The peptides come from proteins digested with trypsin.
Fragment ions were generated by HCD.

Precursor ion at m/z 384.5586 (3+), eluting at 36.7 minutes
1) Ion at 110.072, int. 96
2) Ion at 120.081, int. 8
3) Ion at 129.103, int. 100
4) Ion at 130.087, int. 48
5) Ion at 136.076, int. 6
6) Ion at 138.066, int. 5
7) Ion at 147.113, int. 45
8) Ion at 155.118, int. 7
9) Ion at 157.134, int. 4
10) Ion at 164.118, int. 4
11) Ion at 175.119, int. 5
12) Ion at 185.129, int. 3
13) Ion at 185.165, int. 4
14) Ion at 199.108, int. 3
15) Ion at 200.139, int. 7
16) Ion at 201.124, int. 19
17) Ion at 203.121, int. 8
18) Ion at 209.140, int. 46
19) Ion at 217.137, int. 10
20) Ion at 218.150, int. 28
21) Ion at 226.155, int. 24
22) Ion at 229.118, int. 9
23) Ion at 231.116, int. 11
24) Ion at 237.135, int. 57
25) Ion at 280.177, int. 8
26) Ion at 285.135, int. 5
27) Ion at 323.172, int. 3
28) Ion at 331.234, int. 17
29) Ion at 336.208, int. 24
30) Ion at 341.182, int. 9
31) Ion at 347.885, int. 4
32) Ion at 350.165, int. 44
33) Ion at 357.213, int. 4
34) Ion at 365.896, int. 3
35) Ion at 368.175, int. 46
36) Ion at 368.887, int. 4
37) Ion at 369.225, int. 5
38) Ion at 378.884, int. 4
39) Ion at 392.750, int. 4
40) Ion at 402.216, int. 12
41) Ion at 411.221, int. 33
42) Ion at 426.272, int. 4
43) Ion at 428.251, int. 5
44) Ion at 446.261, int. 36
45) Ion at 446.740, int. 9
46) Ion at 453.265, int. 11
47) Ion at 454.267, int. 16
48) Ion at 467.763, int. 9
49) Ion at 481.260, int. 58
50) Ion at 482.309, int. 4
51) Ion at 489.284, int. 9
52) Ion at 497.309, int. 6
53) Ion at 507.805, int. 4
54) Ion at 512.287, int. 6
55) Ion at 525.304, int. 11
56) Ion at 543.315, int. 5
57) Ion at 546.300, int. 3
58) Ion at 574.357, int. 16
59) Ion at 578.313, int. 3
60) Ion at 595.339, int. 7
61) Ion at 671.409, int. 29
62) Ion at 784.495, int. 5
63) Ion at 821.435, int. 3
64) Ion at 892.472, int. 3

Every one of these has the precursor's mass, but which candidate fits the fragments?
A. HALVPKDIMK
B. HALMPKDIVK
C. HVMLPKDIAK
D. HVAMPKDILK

The answer is HVMLPKDIAK, option C. The number of matched b and y ions is 2 for A, 2 for B, 17 for C and 5 for D.

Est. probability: 0.99
Explained peaks:
129.103 y1-H2O
110.072 immonium H
481.260 b4
237.135 b2
130.087 y1-NH3
209.140 a2
368.175 b3
147.113 y1
350.165 b3-H2O
446.261 y4
411.221 b7²⁺
671.409 y6
218.150 y2
226.155 internal-PK
336.208 y6²⁺
201.124 y2-NH3
331.234 y3
574.357 y5
454.267 internal-LPKD
402.216 b7-H2O²⁺
453.265 a4
525.304 internal-PKDIA
231.116 internal-VM
229.118 internal-DI
467.763 b8²⁺
341.182 internal-PKD
203.121 internal-VM-CO
200.139 y2-H2O
428.251 y4-H2O
784.495 y7
157.134 internal-IA-CO
392.750 y7²⁺
507.805 y9²⁺
378.884 precursor-NH3³⁺
357.213 internal-KDI
578.313 b5
821.435 b7
185.129 internal-IA